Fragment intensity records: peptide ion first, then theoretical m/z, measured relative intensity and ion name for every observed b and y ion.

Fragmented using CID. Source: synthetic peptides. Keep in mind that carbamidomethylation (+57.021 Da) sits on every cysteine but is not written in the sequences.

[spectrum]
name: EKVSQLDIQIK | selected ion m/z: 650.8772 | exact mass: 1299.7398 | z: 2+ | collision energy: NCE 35
mz, RelativeIntensity, assignment
258.145, 0.100, b_2
260.197, 0.030, y_2
286.656, 0.020, b_5 2+
308.687, 0.010, y_5 2+
343.198, 0.020, b_6 2+
357.213, 0.500, b_3
388.255, 0.170, y_3
429.258, 0.020, y_7 2+
444.245, 0.060, b_4
457.253, 0.010, b_8 2+
472.774, 0.060, y_8 2+
501.340, 0.400, y_4
521.282, 0.010, b_9 2+
522.308, 0.110, y_9 2+
572.304, 0.110, b_5
577.824, 0.060, b_10 2+
586.356, 0.190, y_10 2+
616.366, 0.350, y_5
685.388, 0.050, b_6
729.451, 0.390, y_6
800.415, 0.200, b_7
857.509, 0.200, y_7
913.499, 0.060, b_8
944.541, 1.000, y_8
1041.557, 0.010, b_9
1043.609, 0.660, y_9
1154.642, 0.170, b_10
1171.704, 0.010, y_10

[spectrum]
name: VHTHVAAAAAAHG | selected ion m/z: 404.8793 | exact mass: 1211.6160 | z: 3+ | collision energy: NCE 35
mz, RelativeIntensity, assignment
213.098, 0.140, y_2
237.135, 0.200, b_2
238.124, 0.080, b_4 2+
249.127, 0.080, y_6 2+
284.135, 0.130, y_3
287.658, 0.670, b_5 2+
320.164, 0.080, y_8 2+
323.177, 1.000, b_6 2+
338.182, 0.040, b_3
355.172, 0.310, y_4
358.696, 0.880, b_7 2+
369.698, 0.090, y_9 2+
394.214, 0.510, b_8 2+
426.210, 0.570, y_5
429.733, 0.280, b_9 2+
438.228, 0.020, y_10 2+
465.251, 0.280, b_10 2+
475.241, 0.550, b_4
488.752, 0.480, y_11 2+
497.247, 0.590, y_6
500.770, 0.150, b_11 2+
557.281, 0.160, y_12 2+
568.284, 0.980, y_7
569.299, 0.260, b_12 2+
574.310, 0.170, b_5
639.321, 0.440, y_8
645.347, 0.070, b_6
716.384, 0.060, b_7
738.389, 0.040, y_9
787.421, 0.020, b_8

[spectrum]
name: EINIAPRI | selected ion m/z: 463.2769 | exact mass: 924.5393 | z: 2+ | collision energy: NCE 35
mz, RelativeIntensity, assignment
228.650, 0.020, y_4 2+
243.134, 0.060, b_2
288.203, 0.020, y_2
342.214, 0.050, y_6 2+
357.177, 0.080, b_3
385.256, 0.390, y_3
397.730, 0.030, b_7 2+
456.293, 1.000, y_4
470.261, 0.030, b_4
541.298, 0.050, b_5
569.377, 0.070, y_5
683.420, 0.200, y_6

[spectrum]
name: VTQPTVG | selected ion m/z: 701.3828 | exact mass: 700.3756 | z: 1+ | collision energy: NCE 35
mz, RelativeIntensity, assignment
329.182, 0.020, b_3
373.208, 0.570, y_4
426.235, 0.010, b_4
501.267, 0.090, y_5
527.282, 0.070, b_5
626.351, 1.000, b_6